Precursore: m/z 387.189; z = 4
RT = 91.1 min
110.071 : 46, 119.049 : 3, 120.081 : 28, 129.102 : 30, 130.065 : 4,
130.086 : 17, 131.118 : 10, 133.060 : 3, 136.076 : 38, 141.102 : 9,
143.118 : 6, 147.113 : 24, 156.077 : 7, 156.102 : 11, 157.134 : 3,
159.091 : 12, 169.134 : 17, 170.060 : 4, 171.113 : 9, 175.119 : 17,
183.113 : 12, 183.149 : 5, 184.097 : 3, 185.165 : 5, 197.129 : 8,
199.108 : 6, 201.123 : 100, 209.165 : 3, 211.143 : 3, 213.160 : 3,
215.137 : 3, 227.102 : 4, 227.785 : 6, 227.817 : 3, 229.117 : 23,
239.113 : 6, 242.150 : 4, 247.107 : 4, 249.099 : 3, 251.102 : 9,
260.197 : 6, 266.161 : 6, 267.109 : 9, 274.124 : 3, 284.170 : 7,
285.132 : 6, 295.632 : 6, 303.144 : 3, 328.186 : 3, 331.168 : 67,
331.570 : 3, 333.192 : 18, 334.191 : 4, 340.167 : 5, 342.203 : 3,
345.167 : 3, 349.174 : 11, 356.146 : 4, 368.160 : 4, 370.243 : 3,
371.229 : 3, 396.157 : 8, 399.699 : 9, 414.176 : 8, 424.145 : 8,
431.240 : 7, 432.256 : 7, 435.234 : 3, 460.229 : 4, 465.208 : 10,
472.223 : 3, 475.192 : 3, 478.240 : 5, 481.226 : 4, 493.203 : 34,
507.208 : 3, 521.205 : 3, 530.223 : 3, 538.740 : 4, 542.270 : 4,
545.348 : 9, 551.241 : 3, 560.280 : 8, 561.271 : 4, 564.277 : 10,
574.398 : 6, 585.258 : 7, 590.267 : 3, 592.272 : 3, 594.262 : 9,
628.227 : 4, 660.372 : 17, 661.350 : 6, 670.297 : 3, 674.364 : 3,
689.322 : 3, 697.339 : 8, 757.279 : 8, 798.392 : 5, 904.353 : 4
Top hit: DILQDYTHEFHK (prob. 99%)
Modifications: none
Calculated monoisotopic mass: 1544.7260 Da
Bond coverage: 10 of 11
From protein: Golgi SNAP receptor complex member 1 (Gosr1, O88630)
Location: 113-124
Order not fixed by the main ion series: D1-I2
What each peak is: 201.12 = a2+ | 110.07 = imm(H) | 136.08 = imm(Y) | 129.10 = y1-H2O+ | 120.08 = imm(F) | 147.11 = y1+ | 229.12 = b2+ | 130.09 = y1-NH3+ | 349.17 = y5++ | 399.70 = y6++ | 594.26 = y9-NH3++ | 697.34 = y5+ | 414.18 = HEF internal | 560.28 = y4+ | 431.24 = y3+ | 284.17 = y2+ | 266.16 = y2-H2O+ | 798.39 = y6+ | 340.17 = y5-H2O++ | 481.23 = y7++ | 542.27 = y4-H2O+ | 538.74 = y8++ | 342.20 = b3+ | 530.22 = y8-NH3++ | 472.22 = y7-H2O++

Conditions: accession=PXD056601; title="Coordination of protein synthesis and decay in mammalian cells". This sample is of Mus musculus origin. Protease used: trypsin. Acquired on Orbitrap Exploris 480 with HCD.